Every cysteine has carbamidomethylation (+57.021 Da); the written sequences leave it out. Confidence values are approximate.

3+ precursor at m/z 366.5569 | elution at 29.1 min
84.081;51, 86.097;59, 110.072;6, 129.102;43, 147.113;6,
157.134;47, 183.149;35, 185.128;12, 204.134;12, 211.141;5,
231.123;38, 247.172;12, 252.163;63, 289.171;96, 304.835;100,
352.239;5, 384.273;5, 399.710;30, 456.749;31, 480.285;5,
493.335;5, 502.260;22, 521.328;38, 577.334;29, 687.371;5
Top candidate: RVKHPIYGK
P(correct): 99%
Elemental formula: C51H84N16O11
Theoretical neutral mass: 1096.6505 Da
Precursor mass error: -1.5 ppm
Matched intensity: 55%
Species: Pseudomonas putida
Neutral mass: 1096.649 Da
Labelled peaks: imm. K-NH3 84.081, imm. L/I 86.097, imm. H 110.072, y1-H2O 129.102, y1 147.113, y2 204.134, b4-H2O 2+ 252.163, y5 2+ 289.171, b3 384.273, y4 480.285, a4 493.335, b4 521.328, y5 577.334

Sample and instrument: Species sampled: Pseudomonas putida KT2440. Proteolytic enzyme: trypsin. Run on LTQ Orbitrap XL.